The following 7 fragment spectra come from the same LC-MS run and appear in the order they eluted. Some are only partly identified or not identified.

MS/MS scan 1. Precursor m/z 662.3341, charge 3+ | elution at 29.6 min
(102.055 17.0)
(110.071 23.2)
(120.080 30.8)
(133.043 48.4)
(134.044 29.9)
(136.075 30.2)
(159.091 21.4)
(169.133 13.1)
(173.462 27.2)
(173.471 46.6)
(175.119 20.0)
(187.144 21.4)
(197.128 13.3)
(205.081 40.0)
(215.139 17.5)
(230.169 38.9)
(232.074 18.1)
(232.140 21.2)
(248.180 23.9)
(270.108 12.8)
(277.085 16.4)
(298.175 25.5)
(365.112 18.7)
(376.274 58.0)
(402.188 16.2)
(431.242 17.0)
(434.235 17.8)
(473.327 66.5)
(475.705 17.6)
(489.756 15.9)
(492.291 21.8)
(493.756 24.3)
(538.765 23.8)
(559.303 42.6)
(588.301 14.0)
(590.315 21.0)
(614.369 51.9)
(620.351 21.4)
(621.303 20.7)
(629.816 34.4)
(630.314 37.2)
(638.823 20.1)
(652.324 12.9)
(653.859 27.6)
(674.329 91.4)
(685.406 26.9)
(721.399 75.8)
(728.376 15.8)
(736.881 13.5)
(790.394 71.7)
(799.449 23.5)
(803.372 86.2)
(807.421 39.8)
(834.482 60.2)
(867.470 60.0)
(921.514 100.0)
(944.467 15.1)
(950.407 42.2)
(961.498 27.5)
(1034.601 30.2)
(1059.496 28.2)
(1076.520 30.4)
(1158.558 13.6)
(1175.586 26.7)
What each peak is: immonium E at 102.055, immonium F at 120.080, y1+ at 175.119, intact tag at 230.169, y2+ at 232.140, b3+ at 431.242, y4+ at 492.291, b4+ at 559.303, y5+ at 620.351, b5+ at 674.329, y6+ at 721.399, b6+ at 803.372, y7+ at 834.482, y8+ at 921.514, b7+ at 950.407, y9+ at 1034.601
Putative IDs:
#1 [TMT6plex]-GGSQDEM[Oxidation]LSLTQFLGR via the M+1 peak [good]
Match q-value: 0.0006

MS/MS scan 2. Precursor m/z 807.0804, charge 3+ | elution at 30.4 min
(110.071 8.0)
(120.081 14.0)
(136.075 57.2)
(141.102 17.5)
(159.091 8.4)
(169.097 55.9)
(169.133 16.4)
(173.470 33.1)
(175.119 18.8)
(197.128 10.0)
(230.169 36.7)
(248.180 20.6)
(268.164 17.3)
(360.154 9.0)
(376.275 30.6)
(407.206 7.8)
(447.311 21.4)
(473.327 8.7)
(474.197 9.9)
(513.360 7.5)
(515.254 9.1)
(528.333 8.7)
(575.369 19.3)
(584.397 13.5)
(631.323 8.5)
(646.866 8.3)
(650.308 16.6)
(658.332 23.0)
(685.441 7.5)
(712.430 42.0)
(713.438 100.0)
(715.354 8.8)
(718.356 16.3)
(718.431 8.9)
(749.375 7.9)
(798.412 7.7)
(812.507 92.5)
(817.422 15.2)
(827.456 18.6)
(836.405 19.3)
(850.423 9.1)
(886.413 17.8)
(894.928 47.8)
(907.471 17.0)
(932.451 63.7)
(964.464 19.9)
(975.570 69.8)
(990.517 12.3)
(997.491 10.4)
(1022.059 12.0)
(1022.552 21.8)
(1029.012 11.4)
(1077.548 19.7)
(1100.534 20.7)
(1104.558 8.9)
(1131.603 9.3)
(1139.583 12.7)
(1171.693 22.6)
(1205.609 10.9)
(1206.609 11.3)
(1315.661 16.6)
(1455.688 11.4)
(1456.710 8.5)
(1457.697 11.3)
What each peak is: immonium W at 159.091, y1+ at 175.119, intact tag at 230.169, y3+ at 407.206, b4+ at 631.323, y5+ at 650.308, b5+ at 718.356, y6+ at 749.375, b6+ at 817.422, y7+ at 836.405, b7+ at 932.451, y8+ at 964.464, y9+ at 1077.548, b9+ at 1100.534, y10+ at 1205.609, y10+ M+1 at 1206.609
Putative IDs:
#1 [TMT6plex]-AQSDSVDPALQLQSVGWMTR via the M+1 peak [firm]
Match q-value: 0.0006

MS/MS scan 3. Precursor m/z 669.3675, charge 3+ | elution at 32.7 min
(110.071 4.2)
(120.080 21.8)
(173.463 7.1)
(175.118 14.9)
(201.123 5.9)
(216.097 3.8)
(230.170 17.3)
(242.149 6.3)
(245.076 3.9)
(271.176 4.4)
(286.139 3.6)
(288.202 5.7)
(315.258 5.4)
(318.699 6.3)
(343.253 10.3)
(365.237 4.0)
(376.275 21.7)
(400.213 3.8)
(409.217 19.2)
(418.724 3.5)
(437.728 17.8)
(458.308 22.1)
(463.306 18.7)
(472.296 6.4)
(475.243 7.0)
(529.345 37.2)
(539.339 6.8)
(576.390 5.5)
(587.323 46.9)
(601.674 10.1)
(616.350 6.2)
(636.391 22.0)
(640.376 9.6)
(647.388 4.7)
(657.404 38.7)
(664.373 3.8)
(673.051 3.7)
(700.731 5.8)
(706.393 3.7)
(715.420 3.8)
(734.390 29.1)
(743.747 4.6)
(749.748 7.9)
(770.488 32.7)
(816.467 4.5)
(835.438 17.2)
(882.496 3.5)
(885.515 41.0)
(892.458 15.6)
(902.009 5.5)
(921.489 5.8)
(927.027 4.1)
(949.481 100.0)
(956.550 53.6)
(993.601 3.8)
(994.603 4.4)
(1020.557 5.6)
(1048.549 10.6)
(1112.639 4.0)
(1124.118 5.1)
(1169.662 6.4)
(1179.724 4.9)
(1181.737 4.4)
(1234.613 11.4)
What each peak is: immonium F at 120.080, y1+ at 175.118, TGG internal at 216.097, intact tag at 230.170, LQ internal at 242.149, ED internal at 245.076, y2-NH3+ at 271.176, VAD internal at 286.139, y2+ at 288.202, a1+ at 315.258, b1+ at 343.253, y4+ at 458.308, b2+ at 472.296, y5+ at 529.345, b3+ at 587.323, y6-NH3+ at 640.376, y6+ at 657.404, a4+ at 706.393, b4+ at 734.390, y7+ at 770.488, b5+ at 835.438, y8+ at 885.515, b6+ at 892.458, a7+ at 921.489, b7+ at 949.481, y9+ at 956.550, a8+ at 1020.557, b8+ at 1048.549, y11+ at 1112.639, y12+ at 1169.662, b10+ at 1234.613
Putative IDs:
#1 [TMT6plex]-IEDFTGGVADLQAGLIR via the M+2 peak [firm]
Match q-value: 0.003

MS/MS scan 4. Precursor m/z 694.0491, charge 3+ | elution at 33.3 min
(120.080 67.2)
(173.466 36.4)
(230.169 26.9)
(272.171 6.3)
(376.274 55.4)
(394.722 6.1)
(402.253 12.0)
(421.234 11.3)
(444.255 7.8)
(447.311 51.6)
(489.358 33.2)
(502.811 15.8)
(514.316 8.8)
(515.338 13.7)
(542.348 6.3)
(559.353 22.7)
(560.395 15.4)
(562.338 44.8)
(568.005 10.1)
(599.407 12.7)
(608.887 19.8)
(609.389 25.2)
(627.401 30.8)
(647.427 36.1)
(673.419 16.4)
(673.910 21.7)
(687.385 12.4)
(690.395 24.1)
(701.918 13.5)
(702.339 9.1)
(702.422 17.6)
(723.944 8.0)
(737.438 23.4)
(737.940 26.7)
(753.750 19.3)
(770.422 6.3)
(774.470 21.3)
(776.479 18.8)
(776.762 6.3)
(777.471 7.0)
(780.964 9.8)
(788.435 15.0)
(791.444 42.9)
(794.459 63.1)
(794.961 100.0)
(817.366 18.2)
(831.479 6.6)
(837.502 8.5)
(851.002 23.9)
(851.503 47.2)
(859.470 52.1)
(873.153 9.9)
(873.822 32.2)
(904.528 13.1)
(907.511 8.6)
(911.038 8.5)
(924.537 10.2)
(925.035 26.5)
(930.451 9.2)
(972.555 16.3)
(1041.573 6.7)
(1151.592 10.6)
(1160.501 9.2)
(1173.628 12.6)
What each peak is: intact tag at 230.169, y1+ at 376.274, y2+ at 489.358, y3+ at 560.395, y4+ at 647.427, b4+ at 687.385, b5-H2O+ at 770.422, b5+ at 788.435, a6+ at 831.479, b6+ at 859.470, y6+ at 907.511, b7+ at 972.555, b8-H2O+ at 1041.573, b9+ at 1173.628
Putative IDs:
#1 [TMT6plex]-TQLN[Deamidated]TALSNMESALK[TMT6plex] [fair]
#2 [TMT6plex]-TQ[Deamidated]LNTALSNMESALK[TMT6plex] [speculative]
Too few site-determining ions to place the modification firmly.

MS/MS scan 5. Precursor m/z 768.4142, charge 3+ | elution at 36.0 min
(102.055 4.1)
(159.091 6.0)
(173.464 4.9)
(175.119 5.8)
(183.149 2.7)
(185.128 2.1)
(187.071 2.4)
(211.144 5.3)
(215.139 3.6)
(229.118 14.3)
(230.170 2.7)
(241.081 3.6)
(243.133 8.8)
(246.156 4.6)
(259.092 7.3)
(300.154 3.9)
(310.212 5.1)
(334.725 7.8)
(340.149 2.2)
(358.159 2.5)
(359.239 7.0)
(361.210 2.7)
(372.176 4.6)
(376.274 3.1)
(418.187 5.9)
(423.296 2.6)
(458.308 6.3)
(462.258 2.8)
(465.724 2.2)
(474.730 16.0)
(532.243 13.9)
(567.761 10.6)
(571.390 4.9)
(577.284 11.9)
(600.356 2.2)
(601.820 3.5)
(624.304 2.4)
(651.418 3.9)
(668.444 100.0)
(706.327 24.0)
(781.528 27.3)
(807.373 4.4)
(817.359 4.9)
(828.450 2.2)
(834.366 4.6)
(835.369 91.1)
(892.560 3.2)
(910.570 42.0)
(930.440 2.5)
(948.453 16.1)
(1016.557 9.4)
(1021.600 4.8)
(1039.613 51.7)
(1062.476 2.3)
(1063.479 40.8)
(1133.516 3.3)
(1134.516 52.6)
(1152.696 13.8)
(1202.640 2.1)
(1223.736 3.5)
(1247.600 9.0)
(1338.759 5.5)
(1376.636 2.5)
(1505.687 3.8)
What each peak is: immonium E at 102.055, y1+ at 175.119, intact tag at 230.170, y2+ at 246.156, IDA internal at 300.154, EID-H2O internal at 340.149, EID internal at 358.159, y3+ at 359.239, b1+ at 361.210, EEI internal at 372.176, y4+ at 458.308, b2+ at 462.258, y5+ at 571.390, b3+ at 577.284, b4+ at 706.327, a5+ at 807.373, b5-H2O+ at 817.359, b5+ at 835.369, b6-H2O+ at 930.440, b6+ at 948.453, b7+ at 1063.479, b8+ at 1134.516, b9+ at 1247.600, b10+ at 1376.636, b11+ at 1505.687
Putative IDs:
#1 [TMT6plex]-MTDEEIDALEELP[Oxidation]LVIAR via the M+1 peak [good]

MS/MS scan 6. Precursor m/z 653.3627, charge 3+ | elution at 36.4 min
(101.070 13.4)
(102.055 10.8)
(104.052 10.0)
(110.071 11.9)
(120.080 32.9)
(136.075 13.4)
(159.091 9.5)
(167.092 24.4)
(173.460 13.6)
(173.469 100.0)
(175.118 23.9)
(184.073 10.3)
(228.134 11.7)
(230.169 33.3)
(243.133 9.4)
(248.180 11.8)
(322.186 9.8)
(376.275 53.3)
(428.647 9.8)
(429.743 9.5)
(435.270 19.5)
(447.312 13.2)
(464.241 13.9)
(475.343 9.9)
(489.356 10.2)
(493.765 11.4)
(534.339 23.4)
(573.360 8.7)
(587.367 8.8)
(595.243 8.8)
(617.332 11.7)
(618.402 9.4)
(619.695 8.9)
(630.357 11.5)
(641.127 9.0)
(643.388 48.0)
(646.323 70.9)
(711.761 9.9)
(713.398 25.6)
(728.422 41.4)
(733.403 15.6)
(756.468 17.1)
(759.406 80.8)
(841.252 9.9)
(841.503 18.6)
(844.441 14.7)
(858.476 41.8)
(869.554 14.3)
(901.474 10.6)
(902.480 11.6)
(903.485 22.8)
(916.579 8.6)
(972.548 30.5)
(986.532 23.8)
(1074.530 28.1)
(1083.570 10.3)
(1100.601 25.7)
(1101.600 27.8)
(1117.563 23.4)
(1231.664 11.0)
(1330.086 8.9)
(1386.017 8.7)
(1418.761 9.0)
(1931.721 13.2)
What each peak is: immonium Q at 101.070, immonium E at 102.055, immonium M at 104.052, immonium H at 110.071, immonium F at 120.080, y1+ at 175.118, intact tag at 230.169, y2+ at 322.186, y3+ at 435.270, y4+ at 534.339, b4+ at 646.323, y5+ at 728.422, b5+ at 759.406, y6+ at 841.503, b6+ at 858.476, y7+ at 972.548, b7+ at 986.532, y8-NH3+ at 1083.570, y8+ at 1100.601, y8+ M+1 at 1101.600
Putative IDs:
#1 [TMT6plex]-EASEIVQMLH[Carbamidomethyl]VLFR [good]
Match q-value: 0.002

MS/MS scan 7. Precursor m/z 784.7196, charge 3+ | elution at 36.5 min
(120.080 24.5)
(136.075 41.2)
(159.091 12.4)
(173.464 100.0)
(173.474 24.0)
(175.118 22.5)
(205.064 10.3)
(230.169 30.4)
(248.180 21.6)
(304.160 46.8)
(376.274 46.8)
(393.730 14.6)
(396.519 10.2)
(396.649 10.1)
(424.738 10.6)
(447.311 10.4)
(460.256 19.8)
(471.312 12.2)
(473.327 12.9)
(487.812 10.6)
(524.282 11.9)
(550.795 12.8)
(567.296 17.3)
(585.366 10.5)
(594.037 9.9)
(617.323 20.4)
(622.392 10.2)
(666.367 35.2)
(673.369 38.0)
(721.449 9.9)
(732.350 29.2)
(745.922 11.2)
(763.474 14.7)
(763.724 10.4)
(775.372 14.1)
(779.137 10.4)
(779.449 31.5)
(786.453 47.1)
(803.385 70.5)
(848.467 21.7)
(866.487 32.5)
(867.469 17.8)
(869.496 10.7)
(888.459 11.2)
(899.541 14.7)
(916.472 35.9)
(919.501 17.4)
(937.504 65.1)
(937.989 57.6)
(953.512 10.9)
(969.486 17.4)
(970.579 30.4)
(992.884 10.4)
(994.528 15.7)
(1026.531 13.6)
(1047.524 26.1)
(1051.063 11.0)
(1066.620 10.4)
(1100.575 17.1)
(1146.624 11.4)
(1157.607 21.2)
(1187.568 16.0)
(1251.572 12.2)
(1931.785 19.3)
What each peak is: immonium Y at 136.075, y1+ at 175.118, intact tag at 230.169, y2+ at 304.160, b3+ at 567.296, y5+ at 617.323, b4+ at 666.367, y6+ at 732.350, b5+ at 779.449, y7+ at 803.385, b6-H2O+ at 848.467, b6+ at 866.487, y8+ at 916.472, b7-H2O+ at 919.501, b7+ at 937.504, y9+ at 1047.524, b8+ at 1100.575, b9+ at 1157.607, y11-CH4SO+ at 1187.568, y11+ at 1251.572
Putative IDs:
#1 [TMT6plex]-YSSVLSAYGM[Oxidation]MLADVVDER via the M+1 peak [good]
#2 [TMT6plex]-YSSVLSAYGMM[Oxidation]LADVVDER via the M+1 peak [speculative]
Too few site-determining ions to place the modification firmly.
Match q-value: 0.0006

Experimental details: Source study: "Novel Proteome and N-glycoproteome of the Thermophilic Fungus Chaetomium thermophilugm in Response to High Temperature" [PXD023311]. The sample was prepared from Thermochaetoides thermophila. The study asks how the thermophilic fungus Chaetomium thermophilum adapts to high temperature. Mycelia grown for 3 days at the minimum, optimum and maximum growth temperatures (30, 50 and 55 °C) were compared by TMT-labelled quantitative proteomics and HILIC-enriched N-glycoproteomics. Sample conditions: strain: CGMCC 3.17990; material: mycelium; medium: CCM medium; time: 3 days growth; temperature: 30, 50 and 55 °C mixed in one TMT set; fraction: 5. Protein cleavage by trypsin. MS instrument: Q Exactive Plus | fragmentation: HCD.